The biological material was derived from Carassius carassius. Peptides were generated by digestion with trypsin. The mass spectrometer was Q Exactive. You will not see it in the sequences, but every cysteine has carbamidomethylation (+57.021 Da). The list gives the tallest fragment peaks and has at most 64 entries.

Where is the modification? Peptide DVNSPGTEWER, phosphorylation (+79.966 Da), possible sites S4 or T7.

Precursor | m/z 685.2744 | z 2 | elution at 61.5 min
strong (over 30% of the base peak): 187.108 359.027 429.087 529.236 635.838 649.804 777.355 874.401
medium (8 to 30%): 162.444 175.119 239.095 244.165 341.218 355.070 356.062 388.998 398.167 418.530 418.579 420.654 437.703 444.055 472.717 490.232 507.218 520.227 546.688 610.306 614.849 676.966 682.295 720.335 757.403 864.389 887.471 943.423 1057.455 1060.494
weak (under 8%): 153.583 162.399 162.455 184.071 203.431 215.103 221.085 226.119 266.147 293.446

The modification is placed on S4, which gives DVNS[Phospho]PGTEWER. The observation of y7++ at 437.703, y6 at 777.355 and y7 at 874.401 is consistent with S4 and inconsistent with T7.

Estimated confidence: very high, 99%
Fragment ions: y1 (175.119), a2 (187.108), b2 (215.103), b4-H3PO4 (398.167), y7++ (437.703), y3 (490.232), y9-H3PO4++ (529.236), y5 (720.335), y6 (777.355), y7 (874.401), y8-H3PO4 (943.423), y9-H3PO4 (1057.455)